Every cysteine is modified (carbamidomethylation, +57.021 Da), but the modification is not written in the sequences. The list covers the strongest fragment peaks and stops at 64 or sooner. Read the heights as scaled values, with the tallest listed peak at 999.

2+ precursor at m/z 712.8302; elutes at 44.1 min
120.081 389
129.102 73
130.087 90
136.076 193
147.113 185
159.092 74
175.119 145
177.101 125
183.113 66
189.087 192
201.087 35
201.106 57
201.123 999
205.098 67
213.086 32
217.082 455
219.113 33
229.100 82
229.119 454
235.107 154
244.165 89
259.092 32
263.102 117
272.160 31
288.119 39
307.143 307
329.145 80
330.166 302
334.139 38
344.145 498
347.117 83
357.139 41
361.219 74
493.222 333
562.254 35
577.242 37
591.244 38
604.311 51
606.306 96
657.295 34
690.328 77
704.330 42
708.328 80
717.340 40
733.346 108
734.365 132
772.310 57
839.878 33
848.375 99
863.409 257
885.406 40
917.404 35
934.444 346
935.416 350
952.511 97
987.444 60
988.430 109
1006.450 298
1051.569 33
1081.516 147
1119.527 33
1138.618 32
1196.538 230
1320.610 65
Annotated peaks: 147.113 = y1; 307.143 = y2; 493.222 = y3; 606.306 = y4; 734.365 = y5; 863.409 = y6; 934.444 = y7; 1081.516 = y8; 1196.538 = y9; 229.119 = b2; 344.145 = b3; 562.254 = b5; 129.102 = y1-18; 130.087 = y1-17; 717.340 = y5-17; 201.123 = a2; 201.087 = int(AE); 219.113 = int(FA); 235.107 = int(DF-28); 263.102 = int(DF); 329.145 = int(AEQ); 334.139 = int(DFA); 347.117 = int(WC); 120.081 = imm(F); 159.092 = imm(W)
Top candidate: DLDFAEQLWCK (very strong)
Molecular formula: C64H93N15O20S
Share of listed intensity explained: 58%
Species: Homo sapiens
Stretches of unproven order: D1-L2

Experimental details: Taxon: Homo sapiens. Conditions of this sample: run type: fraction series; strain: Hep3B; material: cells; health: hepatocellular carcinoma; method: Q Exactive, data-dependent LC-MS/MS; fraction: fraction 6. MS/MS fragmentation: HCD.